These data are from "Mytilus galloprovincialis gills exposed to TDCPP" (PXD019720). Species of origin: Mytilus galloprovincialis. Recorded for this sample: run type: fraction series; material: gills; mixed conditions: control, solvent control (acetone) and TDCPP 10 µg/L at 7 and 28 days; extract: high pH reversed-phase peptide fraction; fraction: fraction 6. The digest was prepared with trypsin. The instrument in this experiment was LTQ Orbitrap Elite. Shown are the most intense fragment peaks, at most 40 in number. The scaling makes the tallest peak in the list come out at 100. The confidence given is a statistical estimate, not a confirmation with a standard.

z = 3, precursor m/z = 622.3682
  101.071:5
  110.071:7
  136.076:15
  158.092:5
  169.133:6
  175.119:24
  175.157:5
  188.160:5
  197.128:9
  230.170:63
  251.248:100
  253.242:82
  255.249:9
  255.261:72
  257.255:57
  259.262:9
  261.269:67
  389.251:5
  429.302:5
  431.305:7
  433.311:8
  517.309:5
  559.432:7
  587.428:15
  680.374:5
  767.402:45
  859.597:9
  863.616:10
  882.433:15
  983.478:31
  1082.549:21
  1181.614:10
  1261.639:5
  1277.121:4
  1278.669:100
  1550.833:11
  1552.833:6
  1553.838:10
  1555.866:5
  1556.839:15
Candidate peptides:
- (tmt)-K(tmt)PVVTDSYQTLR: 0.99
PTMs: a TMT 6/10/11-plex tag on the N-terminus and a TMT 6/10/11-plex tag on K1
Molecular formula: C78[13C]8H143N19[15N]2O24
Matched intensity: 42%
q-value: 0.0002
Protein: Uncharacterized protein (MGAL_10B050456, A0A8B6FAB5)
Organism: Mytilus galloprovincialis
Measured neutral mass: 1864.083 Da
Fragment annotation:
mz,ion
101.071,immonium Q
136.076,immonium Y
158.092,y_1-NH3
175.119,y_1
230.170,tag ion
389.251,y_3
517.309,y_4
559.432,a_1
587.428,b_1
680.374,y_5
767.402,y_6
882.433,y_7
983.478,y_8
1082.549,y_9
1181.614,y_10
1261.639,y_11-NH3
1278.669,y_11